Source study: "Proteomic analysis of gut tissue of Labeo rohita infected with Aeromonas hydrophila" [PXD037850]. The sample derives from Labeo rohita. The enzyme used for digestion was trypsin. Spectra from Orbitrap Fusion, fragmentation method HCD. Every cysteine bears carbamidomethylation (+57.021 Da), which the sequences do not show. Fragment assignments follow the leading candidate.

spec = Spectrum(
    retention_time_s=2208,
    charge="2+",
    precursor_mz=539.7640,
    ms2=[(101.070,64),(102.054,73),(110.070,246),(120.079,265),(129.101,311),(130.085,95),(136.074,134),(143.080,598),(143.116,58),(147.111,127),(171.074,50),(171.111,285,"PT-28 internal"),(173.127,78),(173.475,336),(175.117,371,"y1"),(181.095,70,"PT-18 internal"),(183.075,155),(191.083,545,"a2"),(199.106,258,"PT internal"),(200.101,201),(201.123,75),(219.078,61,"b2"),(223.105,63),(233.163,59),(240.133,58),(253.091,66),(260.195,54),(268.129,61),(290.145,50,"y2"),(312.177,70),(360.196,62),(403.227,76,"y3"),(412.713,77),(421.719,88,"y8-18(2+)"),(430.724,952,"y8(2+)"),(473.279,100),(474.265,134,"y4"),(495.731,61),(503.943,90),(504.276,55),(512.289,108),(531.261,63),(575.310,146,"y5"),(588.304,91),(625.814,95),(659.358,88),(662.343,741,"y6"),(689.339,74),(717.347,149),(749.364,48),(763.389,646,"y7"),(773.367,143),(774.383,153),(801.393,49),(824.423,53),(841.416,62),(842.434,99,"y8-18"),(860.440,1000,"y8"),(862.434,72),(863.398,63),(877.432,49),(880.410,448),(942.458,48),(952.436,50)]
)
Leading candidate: SMPTSTAIDR - confident
Mods: none
Chemical formula: C43H75N13O17S
Theoretical neutral mass: 1077.5125 Da
Error: +0.9 ppm
Share of listed intensity explained: 49%
Backbone bonds with an ion: 8 of 9
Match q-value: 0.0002
Order taken from the database: S1-M2